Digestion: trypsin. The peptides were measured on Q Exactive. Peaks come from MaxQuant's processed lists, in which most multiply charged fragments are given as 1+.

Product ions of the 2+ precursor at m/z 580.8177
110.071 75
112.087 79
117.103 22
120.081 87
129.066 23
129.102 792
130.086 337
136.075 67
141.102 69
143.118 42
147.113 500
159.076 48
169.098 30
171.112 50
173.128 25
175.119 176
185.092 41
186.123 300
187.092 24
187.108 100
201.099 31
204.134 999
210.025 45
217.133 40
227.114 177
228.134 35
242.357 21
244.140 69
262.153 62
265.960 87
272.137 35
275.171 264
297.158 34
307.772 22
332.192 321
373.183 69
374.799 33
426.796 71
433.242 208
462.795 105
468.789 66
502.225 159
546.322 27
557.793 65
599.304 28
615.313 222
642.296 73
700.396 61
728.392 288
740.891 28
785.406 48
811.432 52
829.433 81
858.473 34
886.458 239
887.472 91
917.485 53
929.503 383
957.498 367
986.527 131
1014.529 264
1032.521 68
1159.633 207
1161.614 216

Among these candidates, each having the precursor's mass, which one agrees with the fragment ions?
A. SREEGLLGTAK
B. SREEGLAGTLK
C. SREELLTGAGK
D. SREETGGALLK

Best fit: C
b and y ions matched: 7 for A, 6 for B, 16 for C and 6 for D.

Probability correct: 99%
Fragment ions:
- imm. R-NH3, 112.087
- int(GA), 129.066
- y1-H2O, 129.102
- y1-NH3, 130.086
- y1, 147.113
- int(TG), 159.076
- y2-H2O, 186.123
- y2-NH3, 187.108
- y2, 204.134
- b2-NH3, 227.114
- b2, 244.140
- y3, 275.171
- y4, 332.192
- b3, 373.183
- y5, 433.242
- b4, 502.225
- y6, 546.322
- b5, 615.313
- a6, 700.396
- b6, 728.392
- b7-H2O, 811.432
- b7, 829.433
- b8, 886.458
- y9, 917.485
- a9, 929.503
- b9, 957.498
- a10, 986.527
- b10, 1014.529